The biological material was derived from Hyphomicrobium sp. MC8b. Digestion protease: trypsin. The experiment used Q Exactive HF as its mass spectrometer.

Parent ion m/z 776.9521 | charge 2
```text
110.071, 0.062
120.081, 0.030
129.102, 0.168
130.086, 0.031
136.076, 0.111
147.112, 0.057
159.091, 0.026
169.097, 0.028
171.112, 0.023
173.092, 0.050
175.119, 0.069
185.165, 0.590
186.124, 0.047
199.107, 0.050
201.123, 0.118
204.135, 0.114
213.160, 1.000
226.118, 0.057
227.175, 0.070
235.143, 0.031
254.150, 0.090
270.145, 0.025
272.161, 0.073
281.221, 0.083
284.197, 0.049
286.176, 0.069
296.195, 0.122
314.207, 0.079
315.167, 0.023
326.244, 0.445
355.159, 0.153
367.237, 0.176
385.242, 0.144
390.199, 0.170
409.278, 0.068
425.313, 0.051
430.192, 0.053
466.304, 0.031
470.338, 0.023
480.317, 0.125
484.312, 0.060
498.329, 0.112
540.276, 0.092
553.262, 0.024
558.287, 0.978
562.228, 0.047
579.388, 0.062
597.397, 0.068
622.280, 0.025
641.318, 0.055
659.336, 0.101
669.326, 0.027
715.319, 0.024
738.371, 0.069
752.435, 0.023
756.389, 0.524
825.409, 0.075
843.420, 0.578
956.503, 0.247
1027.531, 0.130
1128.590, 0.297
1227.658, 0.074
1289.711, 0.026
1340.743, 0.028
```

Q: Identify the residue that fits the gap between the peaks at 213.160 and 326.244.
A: The residue mass of leucine or isoleucine (L/I) is 113.084, which matches the gap of 113.084.

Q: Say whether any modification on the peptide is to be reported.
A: Nope.

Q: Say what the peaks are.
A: 147.112 -> y1 +K, 204.135 -> y2 +G, 390.199 -> y4 +GE, 558.287 -> y6 +PA, 659.336 -> y7 +T, 756.389 -> y8 +P, 843.420 -> y9 +S, 956.503 -> y10 +I, 1128.590 -> y12 +TA, 1227.658 -> y13 +V, 1340.743 -> y14 +L, 213.160 -> b2 +VI, 326.244 -> b3 +L, 425.313 -> b4 +V, 597.397 -> b6 +TA, 129.102 -> y1-H2O, 130.086 -> y1-NH3, 186.124 -> y2-H2O, 315.167 -> y3-H2O, 540.276 -> y6-H2O, 825.409 -> y9-H2O, 579.388 -> b6-H2O, 185.165 -> a2, 169.097 -> int(PA), 171.112 -> int(PT-CO), 173.092 -> int(TA), 199.107 -> int(PT), 201.123 -> int(VT), 226.118 -> int(PAG), 227.175 -> int(IL), 254.150 -> int(VTA-H2O), 270.145 -> int(TPA), 272.161 -> int(VTA), 286.176 -> int(TAI), 296.195 -> int(LVT-H2O), 314.207 -> int(LVT), 355.159 -> int(PAGE), 385.242 -> int(LVTA), 553.262 -> int(PTPAGE)

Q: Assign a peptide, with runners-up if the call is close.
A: VILVTAISPTPAGEGK (firm, 99%)

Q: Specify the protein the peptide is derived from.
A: Formate--tetrahydrofolate ligase (fhs, A0A1I7N5G1, Hyphomicrobium facile), residues 58 to 73.

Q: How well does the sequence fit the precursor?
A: The deviation from the calculated m/z of 776.9509 is +1.6 ppm.